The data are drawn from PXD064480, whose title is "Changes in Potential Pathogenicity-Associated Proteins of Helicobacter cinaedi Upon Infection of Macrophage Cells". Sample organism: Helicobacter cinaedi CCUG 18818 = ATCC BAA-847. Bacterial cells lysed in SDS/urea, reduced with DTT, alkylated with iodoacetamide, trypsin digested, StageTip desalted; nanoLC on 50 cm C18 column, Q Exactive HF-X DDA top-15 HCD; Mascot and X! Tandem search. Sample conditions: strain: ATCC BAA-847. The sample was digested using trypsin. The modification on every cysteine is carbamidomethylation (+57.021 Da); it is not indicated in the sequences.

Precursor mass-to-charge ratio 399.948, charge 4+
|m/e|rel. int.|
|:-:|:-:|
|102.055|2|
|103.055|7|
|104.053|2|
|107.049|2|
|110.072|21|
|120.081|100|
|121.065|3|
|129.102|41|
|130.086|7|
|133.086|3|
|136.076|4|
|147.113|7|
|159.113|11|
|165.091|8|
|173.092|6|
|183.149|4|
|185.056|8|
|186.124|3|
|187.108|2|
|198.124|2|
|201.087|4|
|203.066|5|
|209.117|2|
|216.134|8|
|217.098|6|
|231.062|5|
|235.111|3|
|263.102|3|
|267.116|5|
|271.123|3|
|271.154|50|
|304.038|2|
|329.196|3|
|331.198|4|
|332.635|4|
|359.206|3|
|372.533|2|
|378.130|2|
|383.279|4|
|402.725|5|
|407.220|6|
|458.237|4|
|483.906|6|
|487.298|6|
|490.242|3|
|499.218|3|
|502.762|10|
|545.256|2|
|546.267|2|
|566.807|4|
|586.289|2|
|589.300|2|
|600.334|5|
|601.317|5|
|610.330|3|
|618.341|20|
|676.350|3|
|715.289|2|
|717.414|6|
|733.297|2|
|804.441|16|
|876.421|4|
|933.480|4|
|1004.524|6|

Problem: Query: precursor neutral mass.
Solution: From (m/z − 1.00728) × 4 we get 1595.763 Da.

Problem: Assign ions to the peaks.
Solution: 147.113 [y1 +K], 331.198 [y3 +PS], 487.298 [y4 +R], 618.341 [y5 +M], 717.414 [y6 +V], 359.206 [y6²⁺], 804.441 [y7 +S], 402.725 [y7²⁺], 933.480 [y8 +E], 1004.524 [y9 +A], 502.762 [y9²⁺], 566.807 [y10²⁺ +K], 610.330 [y11²⁺ +S], 407.220 [y11³⁺], 483.906 [y13³⁺ +DD], 263.102 [b2 +FD], 378.130 [b3 +D], 129.102 [y1-H2O], 130.086 [y1-NH3], 216.134 [y2-H2O], 600.334 [y5-H2O], 601.317 [y5-NH3], 458.237 [y8-H2O²⁺], 235.111 [a2], 159.113 [int SV-CO], 173.092 [int AE-CO], 185.056 [int DS-H2O], 187.108 [int SV], 201.087 [int AE], 203.066 [int DS], 231.062 [int DD], 102.055 [Imm-E], 104.053 [Imm-M], 120.081 [Imm-F]

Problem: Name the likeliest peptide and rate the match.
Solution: FDDSKAESVMRPSK (prob. 99%)

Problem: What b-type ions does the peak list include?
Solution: b2 and b3.

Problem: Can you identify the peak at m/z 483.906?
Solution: m/z 483.906 is due to y13³⁺, that is, the last 13 residues (DDSKAESVMRPSK), charge 3+.